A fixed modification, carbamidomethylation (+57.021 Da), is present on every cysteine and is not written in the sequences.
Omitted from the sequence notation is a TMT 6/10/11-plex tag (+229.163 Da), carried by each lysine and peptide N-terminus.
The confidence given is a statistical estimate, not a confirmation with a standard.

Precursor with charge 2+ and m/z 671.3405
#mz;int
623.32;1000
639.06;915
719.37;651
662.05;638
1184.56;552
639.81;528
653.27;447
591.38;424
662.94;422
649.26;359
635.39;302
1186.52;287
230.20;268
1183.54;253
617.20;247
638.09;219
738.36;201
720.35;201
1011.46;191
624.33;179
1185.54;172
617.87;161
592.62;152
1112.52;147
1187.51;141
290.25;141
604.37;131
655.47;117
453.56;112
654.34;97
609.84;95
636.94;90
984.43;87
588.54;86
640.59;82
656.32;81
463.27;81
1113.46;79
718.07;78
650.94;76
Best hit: TGSEDCSK
Confidence: very high
Chemical formula: C48[13C]8H94N12[15N]2O21S | Calculated monoisotopic mass: 1340.6648 Da | Mass error: +1.2 ppm | Backbone bonds with an ion: 4 of 7 | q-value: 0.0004 | Protein: Neuropilin-2 (NRP2, O60462) | Residues: 144-151 | Protein's organism: Homo sapiens | Order not fixed by the main ion series: G2-E4, S7-K8
Peak assignments:
- 463.27: y2
- 623.32: y3
- 738.36: y4
- 1011.46: y7
- 604.37: b4
- 719.37: b5
- 662.05: precursor-H2O++
- 624.33: y3 isotope
- 720.35: b5 isotope

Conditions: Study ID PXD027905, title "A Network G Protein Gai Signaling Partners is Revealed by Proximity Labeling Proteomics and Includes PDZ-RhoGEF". The specimen is from Homo sapiens. Enzyme: trypsin. Instrument: Orbitrap Fusion; fragmentation: CID. Fragment tolerance: 0.5 m/z.